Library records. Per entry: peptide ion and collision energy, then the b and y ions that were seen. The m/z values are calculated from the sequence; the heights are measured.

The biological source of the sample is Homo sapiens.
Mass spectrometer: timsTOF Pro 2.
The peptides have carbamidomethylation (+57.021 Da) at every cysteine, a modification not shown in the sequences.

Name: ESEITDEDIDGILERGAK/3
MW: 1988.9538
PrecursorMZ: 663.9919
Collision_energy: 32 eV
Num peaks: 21
346.12 21 b3
431.27 24 y4
459.21 18 b4
479.77 21 y9^2+
536.31 34 y10^2+
560.26 20 b5
560.32 19 y5
593.82 30 y11^2+
658.35 20 y12^2+
673.40 14 y6
715.86 27 y13^2+
766.38 100 y14^2+
822.93 46 y15^2+
843.50 22 y8
887.45 15 y16^2+
919.35 12 b8
930.96 28 y17^2+
958.53 11 y9
1032.44 5 b9
1071.62 14 y10
1186.64 19 y11

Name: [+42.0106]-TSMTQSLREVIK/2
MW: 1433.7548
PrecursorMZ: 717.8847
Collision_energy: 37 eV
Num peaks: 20
231.10 49 b2
260.20 62 y2
359.27 35 y3
362.14 52 b3
463.19 88 b4
488.31 37 y4
591.24 26 b5
644.41 15 y5
678.28 41 b6
757.49 38 y6
791.36 9 b7
844.53 72 y7
947.46 55 b8
972.58 100 y8
1073.63 30 y9
1076.50 22 b9
1175.57 43 b10
1204.67 68 y10
1288.66 42 b11
1291.70 22 y11

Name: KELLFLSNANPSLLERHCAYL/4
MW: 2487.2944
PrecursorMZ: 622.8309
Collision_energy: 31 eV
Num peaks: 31
295.17 15 y2
371.23 12 b3
416.25 22 b7^2+
473.27 13 b8^2+
484.31 21 b4
508.79 26 b9^2+
526.23 9 y4
531.26 14 y8^2+
587.81 13 y9^2+
614.34 15 b11^2+
631.32 20 y10^2+
631.38 77 b5
663.29 11 y5
679.85 100 y11^2+
736.87 29 y12^2+
744.47 22 b6
772.39 14 y13^2+
819.39 11 y6
829.41 26 y14^2+
831.50 17 b7
872.93 15 y15^2+
929.47 12 y16^2+
945.54 7 b8
948.44 8 y7
1003.00 9 y17^2+
1016.58 10 b9
1061.52 9 y8
1130.62 5 b10
1174.60 6 y9
1261.64 8 y10
1358.69 13 y11

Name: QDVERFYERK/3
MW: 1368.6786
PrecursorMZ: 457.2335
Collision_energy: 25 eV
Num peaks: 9
244.09 50 b2
303.21 32 y2
432.26 44 y3
449.75 59 y6^2+
514.27 68 y7^2+
563.80 100 y8^2+
595.32 41 y4
621.32 46 y9^2+
742.39 34 y5

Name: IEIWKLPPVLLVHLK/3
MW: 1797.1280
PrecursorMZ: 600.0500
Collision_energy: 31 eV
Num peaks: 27
243.13 35 b2
260.20 31 y2
356.22 74 b3
397.26 32 y3
440.77 73 b7^2+
459.81 27 y8^2+
489.29 69 b8^2+
496.32 40 y4
508.34 100 y9^2+
538.83 21 b9^2+
609.41 60 y5
628.93 45 y11^2+
670.39 34 b5
721.97 39 y12^2+
722.49 95 y6
769.98 31 b13^2+
778.51 65 y13^2+
783.48 54 b6
821.56 66 y7
826.52 37 b14^2+
843.03 21 y14^2+
880.53 53 b7
918.61 24 y8
1015.67 49 y9
1076.65 32 b9
1128.75 37 y10
1189.73 35 b10

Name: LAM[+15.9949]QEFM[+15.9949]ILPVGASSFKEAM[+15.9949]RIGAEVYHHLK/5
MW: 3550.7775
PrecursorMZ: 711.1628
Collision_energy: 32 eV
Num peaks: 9
349.19 36 y5^2+
460.22 43 b4
589.27 69 b5
736.33 26 b6
883.37 100 b7
996.45 77 b8
996.53 59 y8
1109.54 25 b9
1222.13 62 y22^2+

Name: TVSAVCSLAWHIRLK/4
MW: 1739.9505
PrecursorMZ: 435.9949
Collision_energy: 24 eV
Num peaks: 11
359.19 34 b4
426.76 100 y6^2+
458.26 53 b5
518.82 84 y8^2+
529.38 70 y4
642.36 73 y10^2+
666.44 26 y5
691.89 53 y11^2+
770.92 51 y13^2+
852.52 85 y6
923.56 33 y7